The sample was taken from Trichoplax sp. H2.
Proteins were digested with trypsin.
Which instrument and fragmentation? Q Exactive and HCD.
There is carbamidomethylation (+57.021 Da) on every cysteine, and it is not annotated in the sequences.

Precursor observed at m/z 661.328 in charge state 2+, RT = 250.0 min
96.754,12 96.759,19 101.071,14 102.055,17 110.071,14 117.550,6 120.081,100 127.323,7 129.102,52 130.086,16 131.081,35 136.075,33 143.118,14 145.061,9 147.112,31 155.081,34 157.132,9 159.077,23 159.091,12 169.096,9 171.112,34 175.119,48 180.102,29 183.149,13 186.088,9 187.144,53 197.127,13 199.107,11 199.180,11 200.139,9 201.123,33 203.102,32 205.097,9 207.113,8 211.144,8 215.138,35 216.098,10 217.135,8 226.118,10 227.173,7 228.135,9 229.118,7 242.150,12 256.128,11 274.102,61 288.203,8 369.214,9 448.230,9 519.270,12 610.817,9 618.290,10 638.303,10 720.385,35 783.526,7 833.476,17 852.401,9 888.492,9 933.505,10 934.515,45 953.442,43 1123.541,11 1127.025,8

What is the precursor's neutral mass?
Using (m/z − 1.00728) × 2, the mass is 1320.641 Da.

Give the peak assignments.
mz,ion
175.119,y1 +R
638.303,y5
852.401,y7 +DV
953.442,y8 +T
1123.541,y10 +GL
610.817,y11++ +P
199.107,b2 +TP
256.128,b3 +G
369.214,b4 +L
171.112,a2
228.135,a3
120.081,F immonium

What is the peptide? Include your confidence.
1. TPGLTDVFNMAR - high

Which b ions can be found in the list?
b2, b3 and b4.

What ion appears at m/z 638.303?
m/z 638.303 is y5: the last 5 residues (FNMAR), charge 1+.